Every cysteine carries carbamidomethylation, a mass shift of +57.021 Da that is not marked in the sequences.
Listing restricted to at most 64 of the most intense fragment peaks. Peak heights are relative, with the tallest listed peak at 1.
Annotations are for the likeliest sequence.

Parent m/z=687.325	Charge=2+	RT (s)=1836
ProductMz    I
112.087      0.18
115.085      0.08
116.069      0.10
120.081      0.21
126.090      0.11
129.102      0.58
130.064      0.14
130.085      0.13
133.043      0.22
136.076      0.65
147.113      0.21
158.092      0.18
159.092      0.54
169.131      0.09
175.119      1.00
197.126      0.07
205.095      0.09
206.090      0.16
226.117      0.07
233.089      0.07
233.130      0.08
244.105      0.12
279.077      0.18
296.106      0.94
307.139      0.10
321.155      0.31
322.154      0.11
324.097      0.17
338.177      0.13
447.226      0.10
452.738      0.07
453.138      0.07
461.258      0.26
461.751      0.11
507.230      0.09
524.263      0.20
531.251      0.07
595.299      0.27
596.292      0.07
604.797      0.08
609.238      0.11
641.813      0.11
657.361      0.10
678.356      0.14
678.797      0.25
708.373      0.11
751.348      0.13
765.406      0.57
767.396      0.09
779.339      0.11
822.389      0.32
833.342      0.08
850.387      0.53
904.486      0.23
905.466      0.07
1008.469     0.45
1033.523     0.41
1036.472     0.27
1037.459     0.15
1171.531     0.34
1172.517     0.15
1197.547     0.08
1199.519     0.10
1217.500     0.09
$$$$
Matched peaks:
- y1, 175.119
- y2, 338.177
- y3, 524.263
- y4, 595.299
- y5, 708.373
- y6, 765.406
- y7++, 461.258
- b2, 324.097
- b3, 453.138
- b4, 609.238
- b6, 779.339
- b7, 850.387
- b8, 1036.472
- b9, 1199.519
- y1-NH3, 158.092
- y2-NH3, 321.155
- y3-NH3, 507.230
- y7-NH3, 904.486
- y7-NH3++, 452.738
- y8-NH3, 1033.523
- b7-NH3, 833.342
- a1, 133.043
- a2, 296.106
- a6, 751.348
- a7, 822.389
- a8, 1008.469
- a9, 1171.531
- parent-NH3++, 678.797
- imm R-NH3, 112.087
- imm Y, 136.076
- imm W, 159.092
Top hit: CYERGLAWYR - firm
PTMs: only the fixed ones | Chemical formula: C62H88N18O16S | Backbone bonds with an ion: 8 of 9 | Measured neutral mass: 1372.635 Da

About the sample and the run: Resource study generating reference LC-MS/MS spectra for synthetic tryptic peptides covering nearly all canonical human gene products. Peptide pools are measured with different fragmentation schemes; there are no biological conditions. Peptide fragmentation: HCD. The peptides are synthetic standards.